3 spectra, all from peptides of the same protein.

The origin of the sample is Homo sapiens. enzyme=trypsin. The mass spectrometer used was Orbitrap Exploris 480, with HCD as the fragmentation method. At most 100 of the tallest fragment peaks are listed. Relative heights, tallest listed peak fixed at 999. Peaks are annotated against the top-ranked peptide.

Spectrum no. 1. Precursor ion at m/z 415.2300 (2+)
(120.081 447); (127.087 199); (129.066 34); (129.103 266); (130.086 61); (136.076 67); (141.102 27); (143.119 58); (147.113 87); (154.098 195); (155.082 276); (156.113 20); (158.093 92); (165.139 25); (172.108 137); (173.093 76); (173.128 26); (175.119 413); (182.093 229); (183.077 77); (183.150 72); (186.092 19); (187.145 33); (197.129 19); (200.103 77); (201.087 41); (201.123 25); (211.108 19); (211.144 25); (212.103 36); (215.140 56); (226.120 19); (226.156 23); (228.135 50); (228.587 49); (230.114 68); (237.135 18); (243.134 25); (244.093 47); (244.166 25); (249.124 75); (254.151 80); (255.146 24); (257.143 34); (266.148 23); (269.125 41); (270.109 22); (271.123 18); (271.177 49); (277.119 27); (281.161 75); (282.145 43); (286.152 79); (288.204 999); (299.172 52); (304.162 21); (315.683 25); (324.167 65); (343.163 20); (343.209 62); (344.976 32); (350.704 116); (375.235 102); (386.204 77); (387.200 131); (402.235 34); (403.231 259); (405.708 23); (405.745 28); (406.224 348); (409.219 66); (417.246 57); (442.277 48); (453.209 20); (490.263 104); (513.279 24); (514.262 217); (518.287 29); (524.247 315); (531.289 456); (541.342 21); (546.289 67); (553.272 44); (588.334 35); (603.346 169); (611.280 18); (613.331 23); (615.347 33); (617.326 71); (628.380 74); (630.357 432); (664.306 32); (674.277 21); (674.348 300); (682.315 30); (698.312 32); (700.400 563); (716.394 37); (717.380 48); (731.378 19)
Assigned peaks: 158.093 = y1-NH3, 172.108 = a2, 175.119 = y1, 182.093 = b2-H2O, 183.077 = b2-NH3, 200.103 = b2, 228.135 = internal VQ, 244.093 = internal QD, 257.143 = y4-H2O 2+, 266.148 = y4 2+, 271.177 = a3, 281.161 = b3-H2O, 282.145 = b3-NH3, 288.204 = y2, 299.172 = b3, 315.683 = y5 2+, 343.163 = internal VQD, 386.204 = y3-NH3, 403.231 = y3, 406.224 = parent-H2O 2+, 409.219 = b4-H2O, 513.279 = y4-H2O, 514.262 = y4-NH3, 524.247 = b5-H2O, 531.289 = y4, 613.331 = y5-NH3, 630.357 = y5
Likeliest peptide: QAVQDLR (prob. 0.99)

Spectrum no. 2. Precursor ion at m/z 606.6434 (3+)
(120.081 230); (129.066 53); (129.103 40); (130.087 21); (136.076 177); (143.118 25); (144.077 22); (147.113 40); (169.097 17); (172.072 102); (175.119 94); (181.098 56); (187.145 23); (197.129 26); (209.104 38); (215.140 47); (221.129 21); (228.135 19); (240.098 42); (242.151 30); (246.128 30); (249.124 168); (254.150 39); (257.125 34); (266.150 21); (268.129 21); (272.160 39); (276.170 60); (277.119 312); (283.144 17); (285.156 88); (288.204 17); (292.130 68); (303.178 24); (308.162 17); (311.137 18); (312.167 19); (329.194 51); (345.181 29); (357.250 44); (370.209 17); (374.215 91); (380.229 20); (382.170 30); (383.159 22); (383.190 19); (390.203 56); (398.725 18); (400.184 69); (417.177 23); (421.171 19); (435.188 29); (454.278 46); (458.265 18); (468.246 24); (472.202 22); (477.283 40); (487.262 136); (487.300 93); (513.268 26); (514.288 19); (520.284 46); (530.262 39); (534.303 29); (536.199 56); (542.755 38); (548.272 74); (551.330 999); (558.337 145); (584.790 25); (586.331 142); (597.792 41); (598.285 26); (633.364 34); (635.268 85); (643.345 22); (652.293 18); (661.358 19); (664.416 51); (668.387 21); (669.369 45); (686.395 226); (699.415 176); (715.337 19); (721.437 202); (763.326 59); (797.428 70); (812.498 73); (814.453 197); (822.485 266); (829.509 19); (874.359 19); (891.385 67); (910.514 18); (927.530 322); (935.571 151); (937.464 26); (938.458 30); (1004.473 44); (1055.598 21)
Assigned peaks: 136.076 = immonium Y, 175.119 = y1, 292.130 = b2, 303.178 = y2, 370.209 = internal QQL, 374.215 = y3, 421.171 = b3, 472.202 = internal QEDV, 487.300 = y4, 536.199 = b4, 558.337 = y5, 635.268 = b5, 669.369 = y6-NH3, 686.395 = y6, 763.326 = b6, 797.428 = y7-NH3, 814.453 = y7, 874.359 = b7-NH3, 891.385 = b7, 910.514 = y8-NH3, 927.530 = y8, 1004.473 = b8, 1055.598 = y9
Likeliest peptide: YQEDVQQLQQALAQR (prob. 0.99)

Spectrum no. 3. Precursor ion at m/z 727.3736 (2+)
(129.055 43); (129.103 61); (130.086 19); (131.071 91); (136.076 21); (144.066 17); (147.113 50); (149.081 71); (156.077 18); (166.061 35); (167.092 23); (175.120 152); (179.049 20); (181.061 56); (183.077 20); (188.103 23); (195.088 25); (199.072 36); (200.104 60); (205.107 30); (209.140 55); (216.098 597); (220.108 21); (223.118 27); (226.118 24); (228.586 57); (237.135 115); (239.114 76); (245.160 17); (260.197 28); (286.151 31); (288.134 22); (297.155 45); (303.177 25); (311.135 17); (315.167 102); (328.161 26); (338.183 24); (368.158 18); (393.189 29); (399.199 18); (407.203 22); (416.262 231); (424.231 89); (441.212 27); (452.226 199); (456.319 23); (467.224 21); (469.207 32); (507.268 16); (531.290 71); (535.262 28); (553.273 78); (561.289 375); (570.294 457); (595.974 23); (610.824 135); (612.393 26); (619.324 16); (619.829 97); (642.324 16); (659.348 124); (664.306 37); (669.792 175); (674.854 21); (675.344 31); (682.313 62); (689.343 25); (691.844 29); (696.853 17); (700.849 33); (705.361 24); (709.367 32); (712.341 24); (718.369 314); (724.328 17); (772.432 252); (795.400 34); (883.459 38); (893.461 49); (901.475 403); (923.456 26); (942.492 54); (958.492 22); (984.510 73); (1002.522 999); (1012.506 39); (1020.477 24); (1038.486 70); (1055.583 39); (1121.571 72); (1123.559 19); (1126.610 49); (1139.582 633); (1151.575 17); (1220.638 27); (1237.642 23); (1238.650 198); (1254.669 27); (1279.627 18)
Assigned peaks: 175.120 = y1, 188.103 = a2, 199.072 = b2-NH3, 209.140 = internal VH-CO, 216.098 = b2, 237.135 = internal VH, 239.114 = internal HT, 286.151 = y2-NH3, 297.155 = b3-H2O, 303.177 = y2, 315.167 = b3, 338.183 = internal VHT, 368.158 = internal HTE, 416.262 = y3, 424.231 = a4, 452.226 = b4, 467.224 = internal VHTE, 531.290 = y4, 535.262 = b5-H2O, 553.273 = b5, 561.289 = y9-H2O 2+, 570.294 = y9 2+, 610.824 = y10-H2O 2+, 619.829 = y10 2+, 642.324 = y5-NH3, 659.348 = y5, 664.306 = b6-H2O, 674.854 = y11-H2O 2+, 675.344 = y11-NH3 2+, 682.313 = b6, 718.369 = parent-H2O 2+, 772.432 = y6, 795.400 = b7, 883.459 = y7-H2O, 901.475 = y7, 923.456 = b8, 984.510 = y8-H2O, 1002.522 = y8, 1020.477 = b9-H2O, 1038.486 = b9, 1121.571 = y9-H2O, 1139.582 = y9, 1151.575 = b10, 1220.638 = y10-H2O, 1238.650 = y10, 1279.627 = b11
Likeliest peptide: SQVHTELQDLQR (prob. 0.99)

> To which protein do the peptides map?
Centrosome-associated protein CEP250 (CEP250, Q9BV73).